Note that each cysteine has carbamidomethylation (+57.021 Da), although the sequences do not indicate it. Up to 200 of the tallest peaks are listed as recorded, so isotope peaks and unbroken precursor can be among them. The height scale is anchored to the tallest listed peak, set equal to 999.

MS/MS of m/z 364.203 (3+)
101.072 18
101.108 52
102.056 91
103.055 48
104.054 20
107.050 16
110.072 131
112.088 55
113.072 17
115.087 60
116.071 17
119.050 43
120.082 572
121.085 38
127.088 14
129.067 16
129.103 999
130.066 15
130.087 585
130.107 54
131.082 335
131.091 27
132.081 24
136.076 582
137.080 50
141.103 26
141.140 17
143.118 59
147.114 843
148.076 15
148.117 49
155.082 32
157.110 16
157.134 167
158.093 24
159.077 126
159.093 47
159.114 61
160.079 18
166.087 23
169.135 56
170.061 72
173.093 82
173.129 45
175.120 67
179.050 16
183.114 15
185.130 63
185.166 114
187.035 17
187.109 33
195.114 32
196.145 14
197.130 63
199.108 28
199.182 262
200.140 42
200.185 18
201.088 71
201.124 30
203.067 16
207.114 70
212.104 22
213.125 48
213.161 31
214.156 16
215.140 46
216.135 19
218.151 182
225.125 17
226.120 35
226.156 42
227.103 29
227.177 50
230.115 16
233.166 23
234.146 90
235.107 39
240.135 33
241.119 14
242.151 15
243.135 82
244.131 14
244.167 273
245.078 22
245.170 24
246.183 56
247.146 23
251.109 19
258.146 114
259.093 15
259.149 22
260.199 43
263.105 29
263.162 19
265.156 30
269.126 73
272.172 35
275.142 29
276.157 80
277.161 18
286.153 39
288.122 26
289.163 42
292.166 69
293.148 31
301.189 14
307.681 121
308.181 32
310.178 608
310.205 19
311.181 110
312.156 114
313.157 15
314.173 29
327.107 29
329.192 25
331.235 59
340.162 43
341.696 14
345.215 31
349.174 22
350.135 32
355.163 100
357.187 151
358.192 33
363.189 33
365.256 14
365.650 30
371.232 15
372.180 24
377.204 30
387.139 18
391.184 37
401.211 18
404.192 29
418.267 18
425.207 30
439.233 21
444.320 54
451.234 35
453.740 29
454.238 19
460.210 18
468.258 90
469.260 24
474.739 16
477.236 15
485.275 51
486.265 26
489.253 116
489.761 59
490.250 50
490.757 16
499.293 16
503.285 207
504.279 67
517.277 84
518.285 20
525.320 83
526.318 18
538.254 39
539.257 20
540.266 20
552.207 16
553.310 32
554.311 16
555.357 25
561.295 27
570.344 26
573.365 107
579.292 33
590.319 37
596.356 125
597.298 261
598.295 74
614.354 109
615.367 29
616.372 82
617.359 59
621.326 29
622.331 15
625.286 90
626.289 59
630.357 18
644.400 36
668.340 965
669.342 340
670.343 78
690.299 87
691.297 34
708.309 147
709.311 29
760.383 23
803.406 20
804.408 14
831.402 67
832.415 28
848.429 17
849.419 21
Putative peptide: LAERPVDYK (very high)
Modifications: none
Monoisotopic mass: 1089.5819 Da
Matched intensity: 32%
Cleavages seen: 6 of 8
Protein: Fgr39p (FGR39, A0A1D8PF33)
Protein positions: 50-58
Precursor neutral mass: 1089.587 Da
Stretches of unproven order: L1-A2, P5-V6
Matched peaks:
129.103,y1-H2O
147.114,y1
310.178,y2
130.087,y1-NH3
136.076,Imm-Y
157.134,a2
312.156,internal PVD
311.181,y2 isotope
102.056,Imm-E
468.258,internal RPVD
292.166,y2-H2O
185.130,b2
112.088,Imm-R-NH3
130.107,y1-H2O isotope
101.108,Imm-K
137.080,Imm-Y isotope
148.117,y1 isotope
293.148,y2-NH3
425.207,y3
453.740,y7++
621.326,y5
314.173,b3
131.091,y1-NH3 isotope
469.260,internal RPVD isotope
454.238,y7++ isotope
313.157,internal PVD isotope
622.331,y5 isotope

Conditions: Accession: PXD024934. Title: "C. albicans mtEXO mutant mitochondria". The sample was sourced from Candida albicans. Sample details: material: isolated mitochondria; extract: FASP trypsin digest. Enzyme used for proteolysis: trypsin. Instrument = LTQ Orbitrap Elite; fragmentation = HCD.